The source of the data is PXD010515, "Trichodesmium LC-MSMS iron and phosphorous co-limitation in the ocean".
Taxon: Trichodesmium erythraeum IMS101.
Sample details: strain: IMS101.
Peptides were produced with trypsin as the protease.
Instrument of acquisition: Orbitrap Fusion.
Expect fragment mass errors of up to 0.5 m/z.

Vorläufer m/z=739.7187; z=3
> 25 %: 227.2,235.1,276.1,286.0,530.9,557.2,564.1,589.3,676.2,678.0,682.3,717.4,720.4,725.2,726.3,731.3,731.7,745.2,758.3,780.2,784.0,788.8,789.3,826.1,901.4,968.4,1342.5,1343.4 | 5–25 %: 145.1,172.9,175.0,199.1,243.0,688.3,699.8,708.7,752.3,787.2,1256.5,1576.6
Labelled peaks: {"175.0": "y1+ +R", "276.1": "y2+ +T", "589.3": "y5+ +AIE", "676.2": "y6+ +S", "968.4": "y8+ +YE", "1342.5": "y12+", "1576.6": "y14+ +PH", "788.8": "y14++", "682.3": "y18+++", "172.9": "b2+ +TA", "286.0": "b3+ +I", "787.2": "y7-H2O+", "731.3": "y13-H2O++", "720.4": "b7-H2O+", "145.1": "a2+", "901.4": "y16-NH3++ or y16-H2O++", "1343.4": "y12+ M+1"}
Top candidate: TAIIIEPHSSTVYESAIETR
How sure: good
Error: +0.8 ppm
Bonds covered: 9 of 19
Observed mass: 2216.134 Da